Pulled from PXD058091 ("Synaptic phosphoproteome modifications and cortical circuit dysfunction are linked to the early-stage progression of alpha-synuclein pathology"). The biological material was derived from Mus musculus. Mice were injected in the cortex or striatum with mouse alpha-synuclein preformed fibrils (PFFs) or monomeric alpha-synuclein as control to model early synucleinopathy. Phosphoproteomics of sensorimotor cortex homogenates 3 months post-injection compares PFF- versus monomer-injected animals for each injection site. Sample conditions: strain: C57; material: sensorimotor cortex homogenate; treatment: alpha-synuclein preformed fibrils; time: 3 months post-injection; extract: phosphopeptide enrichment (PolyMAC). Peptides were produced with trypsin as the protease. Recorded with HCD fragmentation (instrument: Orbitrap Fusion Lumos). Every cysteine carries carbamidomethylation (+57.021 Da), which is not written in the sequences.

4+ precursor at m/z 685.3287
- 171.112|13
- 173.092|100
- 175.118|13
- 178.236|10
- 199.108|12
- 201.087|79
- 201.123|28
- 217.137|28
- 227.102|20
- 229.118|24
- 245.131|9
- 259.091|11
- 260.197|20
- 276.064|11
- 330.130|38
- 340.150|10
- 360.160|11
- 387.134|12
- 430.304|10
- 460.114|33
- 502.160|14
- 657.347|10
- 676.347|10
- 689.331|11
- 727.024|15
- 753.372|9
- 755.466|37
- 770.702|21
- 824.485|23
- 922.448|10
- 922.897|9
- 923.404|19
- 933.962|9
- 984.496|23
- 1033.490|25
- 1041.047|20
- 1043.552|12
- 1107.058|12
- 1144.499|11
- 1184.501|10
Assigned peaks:
y2	260.197
y4	430.304
y7	755.466
y18²⁺	1033.490
y18³⁺	689.331
y19³⁺	727.024
y20³⁺	770.702
b2	201.087
b3	330.130
y8-H3PO4	824.485
y18-H3PO4²⁺	984.496
y19-H3PO4²⁺	1041.047
a2	173.092
int. AV	171.112
int. EV-CO	201.123
int. ML-CO	217.137
int. EV	229.118
int. ML	245.131
int. EE	259.091
int. EVM	360.160
Candidate: AEEVMLAEEDKNAEEKS(+79.97)PLDAVLK
Estimated confidence: 0.90
Close rivals: none
Molecular formula: C113H189N28O46PS
Monoisotopic mass: 2737.2769 Da
Share of listed intensity explained: 68%
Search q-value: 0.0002
Source protein: Voltage-dependent N-type calcium channel subunit alpha (Cacna1b, A2AIR7)
Location: 395-418
Organism: Mus musculus
Observed mass: 2737.286 Da